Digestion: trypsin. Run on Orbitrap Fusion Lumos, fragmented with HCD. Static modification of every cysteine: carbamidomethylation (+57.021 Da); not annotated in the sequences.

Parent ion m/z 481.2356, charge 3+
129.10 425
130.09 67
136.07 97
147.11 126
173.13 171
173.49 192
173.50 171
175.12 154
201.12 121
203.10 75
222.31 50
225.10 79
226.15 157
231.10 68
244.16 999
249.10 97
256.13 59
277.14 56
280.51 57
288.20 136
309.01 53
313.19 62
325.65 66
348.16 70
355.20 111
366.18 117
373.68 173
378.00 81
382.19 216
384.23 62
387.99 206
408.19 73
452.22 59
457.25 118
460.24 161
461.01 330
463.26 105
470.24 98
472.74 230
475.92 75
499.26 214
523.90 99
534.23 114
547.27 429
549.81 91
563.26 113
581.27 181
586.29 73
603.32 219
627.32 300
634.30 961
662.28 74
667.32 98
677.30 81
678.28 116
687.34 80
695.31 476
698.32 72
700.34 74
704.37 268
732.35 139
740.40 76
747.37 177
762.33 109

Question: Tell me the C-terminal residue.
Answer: Lysine [K].

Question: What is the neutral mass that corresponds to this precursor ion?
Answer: 1440.685 Da, the result of (m/z minus 1.00728) times 3.

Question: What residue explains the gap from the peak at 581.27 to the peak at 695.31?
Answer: Gap 114.04: asparagine (N), residue mass 114.04.

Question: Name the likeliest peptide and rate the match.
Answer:
1. VEHSQNLSSSEPK (prob. 0.99)

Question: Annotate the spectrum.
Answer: 147.11 = y1, 244.16 = y2, 460.24 = y4, 547.27 = y5, 634.30 = y6, 366.18 = b3, 581.27 = b5, 695.31 = b6, 348.16 = b6²⁺, 129.10 = y1-H2O, 130.09 = y1-NH3, 226.15 = y2-H2O, 355.20 = y3-H2O, 563.26 = b5-H2O, 677.30 = b6-H2O, 678.28 = b6-NH3, 201.12 = a2
Another precursor seems to contribute: RQVDQLTNDKAR, charge 3, m/z 481.93; its peaks: 175.12 = y1, 384.23 = b3, 499.26 = b4, 603.32 = y5, 627.32 = b5, 740.40 = b6